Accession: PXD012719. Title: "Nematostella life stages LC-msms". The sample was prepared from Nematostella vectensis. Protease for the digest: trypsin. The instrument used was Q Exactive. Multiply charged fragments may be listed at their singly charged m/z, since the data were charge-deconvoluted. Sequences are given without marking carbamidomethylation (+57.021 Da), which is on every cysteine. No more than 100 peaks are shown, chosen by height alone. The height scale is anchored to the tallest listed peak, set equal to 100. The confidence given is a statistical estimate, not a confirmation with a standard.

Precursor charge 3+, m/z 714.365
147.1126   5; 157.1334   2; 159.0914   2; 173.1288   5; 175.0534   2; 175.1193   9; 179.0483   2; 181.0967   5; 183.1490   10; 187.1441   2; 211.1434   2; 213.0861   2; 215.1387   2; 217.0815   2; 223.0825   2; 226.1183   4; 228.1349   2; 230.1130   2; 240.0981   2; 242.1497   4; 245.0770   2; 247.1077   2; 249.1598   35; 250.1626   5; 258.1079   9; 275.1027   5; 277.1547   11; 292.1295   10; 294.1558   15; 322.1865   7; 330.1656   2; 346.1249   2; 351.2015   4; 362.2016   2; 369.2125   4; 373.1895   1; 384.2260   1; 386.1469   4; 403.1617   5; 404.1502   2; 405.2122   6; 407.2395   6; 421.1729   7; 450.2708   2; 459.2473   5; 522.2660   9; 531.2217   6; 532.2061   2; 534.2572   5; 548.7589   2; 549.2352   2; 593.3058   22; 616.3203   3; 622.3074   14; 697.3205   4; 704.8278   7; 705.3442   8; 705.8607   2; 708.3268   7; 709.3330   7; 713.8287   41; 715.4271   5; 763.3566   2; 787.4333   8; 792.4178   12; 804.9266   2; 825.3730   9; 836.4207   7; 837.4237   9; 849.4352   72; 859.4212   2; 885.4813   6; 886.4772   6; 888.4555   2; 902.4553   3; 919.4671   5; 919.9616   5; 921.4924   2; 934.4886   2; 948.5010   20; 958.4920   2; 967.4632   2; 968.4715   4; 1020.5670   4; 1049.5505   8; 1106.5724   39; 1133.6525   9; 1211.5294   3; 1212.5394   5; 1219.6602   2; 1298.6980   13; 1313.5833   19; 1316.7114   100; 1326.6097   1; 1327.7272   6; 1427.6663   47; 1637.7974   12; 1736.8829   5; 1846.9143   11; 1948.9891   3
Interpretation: YLQEYQPLGTVGGIYHFR (high)
Formula: C101H145N25O27 | Calculated mass: 2140.0742 Da | Share of listed intensity explained: 54% | Bonds covered: 15 of 17 | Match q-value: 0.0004 | Protein match: Uncharacterized protein (NEMVEDRAFT_v1g240817, A7RUP7) | Organism: Nematostella vectensis | Measured neutral mass: 2140.073 Da | Residues whose order the peaks leave open: Y1-L2, G13-I14
Peak annotations:
175.1193	y(1)
183.1490	int(PL-CO)
211.1434	int(PL)
226.1183	int(QP)
228.1349	int(GGI)
230.1130	int(QE-CO)
240.0981	int(QE-H2O)
242.1497	int(LQ)
249.1598	a(2)
250.1626	a(2) iso1
258.1079	int(QE)
277.1547	b(2)
292.1295	int(YQ)
322.1865	y(2)
369.2125	int(PLGT)
403.1617	int(QEY-H2O)
405.2122	b(3)
421.1729	int(QEY)
459.2473	y(3)
534.2572	b(4)
622.3074	y(4)
697.3205	b(5)
792.4178	y(6)
825.3730	b(6)
849.4352	y(7)
948.5010	y(8)
1049.5505	y(9)
1106.5724	y(10)
1219.6602	y(11)
1298.6980	y(12)-H2O
1316.7114	y(12)
1736.8829	y(15)
1846.9143	y(16)-H2O
1948.9891	b(17)-H2O